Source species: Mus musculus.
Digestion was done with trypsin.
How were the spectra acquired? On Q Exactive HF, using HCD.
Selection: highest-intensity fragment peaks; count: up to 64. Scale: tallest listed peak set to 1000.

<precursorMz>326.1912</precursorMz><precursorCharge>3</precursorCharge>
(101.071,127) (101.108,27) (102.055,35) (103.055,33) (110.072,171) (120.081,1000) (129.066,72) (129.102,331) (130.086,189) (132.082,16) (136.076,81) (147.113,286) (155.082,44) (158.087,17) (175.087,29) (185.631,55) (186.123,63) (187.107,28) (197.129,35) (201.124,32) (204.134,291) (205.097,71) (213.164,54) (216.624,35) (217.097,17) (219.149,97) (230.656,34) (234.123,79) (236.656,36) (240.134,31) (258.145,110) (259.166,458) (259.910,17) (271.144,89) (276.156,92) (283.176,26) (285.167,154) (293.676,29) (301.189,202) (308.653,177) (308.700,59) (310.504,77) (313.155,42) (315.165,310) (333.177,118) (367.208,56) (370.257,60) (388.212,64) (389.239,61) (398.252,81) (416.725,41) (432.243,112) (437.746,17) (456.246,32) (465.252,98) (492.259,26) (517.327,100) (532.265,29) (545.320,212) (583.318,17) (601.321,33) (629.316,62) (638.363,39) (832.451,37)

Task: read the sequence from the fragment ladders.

The precursor's neutral mass is 975.552 Da, given m/z 326.1912 and charge 3+.

y series from the C-terminal end, starting value H2O + H+ (19.018):
y1 147.113: +128.095 = K
y2 204.134: +57.021 = G
y3 333.177: +129.043 = E
y4 432.243: +99.066 = V
Interval from the last y ion to the full peptide (MH+): 544.32 = an unresolved gap

From a start of one proton (1.007), the b ions read from the N-terminal end:
b? 129.066: +128.059 = perhaps Q, or A + G (order unknown)
b? 285.167: +156.101 = R
b? 398.252: +113.085 = L/I
b? 545.320: +147.068 = F

Partial sequence: [128.059]RLFVEGK. Leu and Ile weigh the same, so both are written L.

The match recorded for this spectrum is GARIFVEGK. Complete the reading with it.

GA weighs 128.059, for the gap of 128.059.
Peptide mass: 975.550 Da (calculated).

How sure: 0.99
Fragment ions: [(120.081, "imm. F"), (129.102, "y1-H2O"), (315.165, "y3-H2O"), (204.134, "y2"), (147.113, "y1"), (545.320, "b5"), (130.086, "y1-NH3"), (285.167, "b3"), (101.071, "a2"), (333.177, "y3"), (432.243, "y4"), (517.327, "a5"), (398.252, "b4"), (129.066, "b2"), (186.123, "y2-H2O"), (370.257, "a4"), (216.624, "y4²⁺"), (102.055, "imm. E"), (187.107, "y2-NH3"), (101.108, "imm. K"), (158.087, "y3-H2O²⁺")]